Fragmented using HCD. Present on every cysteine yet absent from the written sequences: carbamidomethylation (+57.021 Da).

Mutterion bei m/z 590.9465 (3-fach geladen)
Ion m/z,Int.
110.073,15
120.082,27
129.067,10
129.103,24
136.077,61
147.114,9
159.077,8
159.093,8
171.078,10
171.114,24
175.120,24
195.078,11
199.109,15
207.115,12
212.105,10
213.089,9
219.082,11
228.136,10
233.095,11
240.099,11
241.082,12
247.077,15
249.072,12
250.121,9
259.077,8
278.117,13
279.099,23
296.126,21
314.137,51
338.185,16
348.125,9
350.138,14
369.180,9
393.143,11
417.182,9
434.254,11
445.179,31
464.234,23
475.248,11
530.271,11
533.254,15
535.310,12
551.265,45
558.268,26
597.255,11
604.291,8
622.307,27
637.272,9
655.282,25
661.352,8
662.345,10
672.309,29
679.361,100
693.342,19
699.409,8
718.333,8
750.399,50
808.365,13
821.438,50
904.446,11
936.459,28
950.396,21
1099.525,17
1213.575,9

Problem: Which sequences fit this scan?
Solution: PTDMLNYDAASGTMRK [very high, 99%]

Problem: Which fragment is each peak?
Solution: y_1+ at 147.114, y_3+ at 434.254, y_4+ at 535.310, y_6+ at 679.361, y_7+ at 750.399, y_8+ at 821.438, y_9+ at 936.459, y_10+ at 1099.525, y_11+ at 1213.575, b_2+ at 199.109, b_3+ at 314.137, b_4+ at 445.179, b_5+ at 558.268, b_6+ at 672.309, b_8+ at 950.396, y_1-H2O+ at 129.103, y_6-H2O+ at 661.352, y_6-NH3+ at 662.345, b_3-H2O+ at 296.126, b_6-NH3+ at 655.282, a_2+ at 171.114, a_4+ at 417.182, a_5+ at 530.271, AS internal at 159.077, DM-CO internal at 219.082, LN internal at 228.136, TM internal at 233.095, DM internal at 247.077, NY-CO internal at 250.121, NY internal at 278.117, YD internal at 279.099, TDM internal at 348.125, YDA internal at 350.138, NYD internal at 393.143, imm(Y) at 136.077

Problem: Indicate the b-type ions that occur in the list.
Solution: b2, b3, b4, b5, b6 and b8.